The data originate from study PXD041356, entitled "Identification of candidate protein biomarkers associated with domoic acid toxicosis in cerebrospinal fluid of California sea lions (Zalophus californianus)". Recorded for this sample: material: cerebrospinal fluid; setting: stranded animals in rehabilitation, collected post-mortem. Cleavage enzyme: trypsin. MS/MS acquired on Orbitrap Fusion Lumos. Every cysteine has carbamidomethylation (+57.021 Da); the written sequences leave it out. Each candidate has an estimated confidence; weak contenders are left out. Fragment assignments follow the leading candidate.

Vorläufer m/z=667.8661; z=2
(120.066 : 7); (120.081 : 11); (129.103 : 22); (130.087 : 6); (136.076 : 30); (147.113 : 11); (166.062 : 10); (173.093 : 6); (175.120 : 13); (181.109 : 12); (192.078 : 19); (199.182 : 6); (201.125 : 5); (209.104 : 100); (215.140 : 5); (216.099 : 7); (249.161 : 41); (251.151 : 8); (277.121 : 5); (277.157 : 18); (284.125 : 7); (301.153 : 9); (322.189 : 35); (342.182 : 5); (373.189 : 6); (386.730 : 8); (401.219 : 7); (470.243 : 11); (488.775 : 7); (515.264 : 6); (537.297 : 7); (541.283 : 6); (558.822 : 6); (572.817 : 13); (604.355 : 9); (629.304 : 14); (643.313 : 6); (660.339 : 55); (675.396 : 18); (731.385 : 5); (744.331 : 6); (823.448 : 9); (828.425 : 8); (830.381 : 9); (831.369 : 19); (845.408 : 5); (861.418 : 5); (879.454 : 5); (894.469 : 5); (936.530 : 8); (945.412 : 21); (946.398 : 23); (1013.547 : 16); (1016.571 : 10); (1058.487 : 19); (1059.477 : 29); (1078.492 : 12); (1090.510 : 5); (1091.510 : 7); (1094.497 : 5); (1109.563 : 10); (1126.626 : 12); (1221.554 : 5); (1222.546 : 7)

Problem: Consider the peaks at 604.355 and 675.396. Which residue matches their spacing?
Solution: The two peaks differ by 71.041; this matches alanine (A), residue mass 71.037.

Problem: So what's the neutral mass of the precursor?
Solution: It is 1333.718 Da, since (m/z − 1.00728) × 2 gives that value.

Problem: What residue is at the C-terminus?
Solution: Threonine, T.

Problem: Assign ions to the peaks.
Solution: 120.066 = y1 +T; 660.339 = y6; 828.425 = y8 +PA; 1013.547 = y10 +GK; 1126.626 = y11 +I; 209.104 = b2 +AH; 322.189 = b3 +I; 604.355 = b6 +GKP; 675.396 = b7 +A; 386.730 = b8^2+ +P; 1016.571 = b10 +PF; 572.817 = b11^2+ +Q; 173.093 = y2-18; 301.153 = y3-18; 643.313 = y6-17; 181.109 = a2; 251.151 = internal HI; 342.182 = internal PPF; 373.189 = internal PFQ; 470.243 = internal PPFQ; 541.283 = internal PPFQA; 120.081 = imm. F

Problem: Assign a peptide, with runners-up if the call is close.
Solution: AHIGKPAPPFQAT
Conf.: firm, 99%

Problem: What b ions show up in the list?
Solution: b2, b3, b6, b7, b8, b10 and b11.